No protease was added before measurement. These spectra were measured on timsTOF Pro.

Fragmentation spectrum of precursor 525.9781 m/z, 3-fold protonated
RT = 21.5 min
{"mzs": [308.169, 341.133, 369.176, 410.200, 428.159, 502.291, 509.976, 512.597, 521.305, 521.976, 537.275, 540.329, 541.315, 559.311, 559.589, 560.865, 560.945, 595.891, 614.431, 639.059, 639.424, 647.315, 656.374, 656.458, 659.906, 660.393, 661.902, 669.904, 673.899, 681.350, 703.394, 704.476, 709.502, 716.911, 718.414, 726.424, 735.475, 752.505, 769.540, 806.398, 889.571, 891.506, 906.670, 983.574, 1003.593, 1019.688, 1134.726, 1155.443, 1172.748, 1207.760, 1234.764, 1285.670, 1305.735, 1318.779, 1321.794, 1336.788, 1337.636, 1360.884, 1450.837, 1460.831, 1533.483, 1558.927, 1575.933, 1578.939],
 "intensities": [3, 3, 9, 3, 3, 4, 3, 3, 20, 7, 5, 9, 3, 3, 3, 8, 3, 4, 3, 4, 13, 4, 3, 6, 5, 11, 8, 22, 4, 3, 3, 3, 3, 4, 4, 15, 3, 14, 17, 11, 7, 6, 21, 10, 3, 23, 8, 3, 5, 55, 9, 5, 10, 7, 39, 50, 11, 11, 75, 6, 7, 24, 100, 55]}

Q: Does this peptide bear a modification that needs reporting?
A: Yes, modified as follows: cyclisation to pyroglutamate on the N-terminus.

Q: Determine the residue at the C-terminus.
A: R (arginine).

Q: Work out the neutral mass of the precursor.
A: It comes to 1574.912 Da, via (m/z − 1.00728) × 3.

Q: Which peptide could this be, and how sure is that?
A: [Gln->pyro-Glu]-QKESTLHLVLRLR - firm

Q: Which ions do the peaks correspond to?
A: b3 at 369.176 | y9²⁺ at 560.865 | y5-NH3 at 639.424 | y5 at 656.458 | y11-H2O²⁺ at 659.906 | y11-NH3²⁺ at 660.393 | y6-NH3 at 752.505 | y6 at 769.540 | y7-NH3 at 889.571 | y8 at 1019.688 | y10 at 1207.760 | y11-H2O at 1318.779 | y11 at 1336.788 | precursor at 1575.933

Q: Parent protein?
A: Ubiquitin-ribosomal protein eS31 fusion protein (Rps27a, P62983), residues 62 to 74 (not unique: other genes encoding it, 4).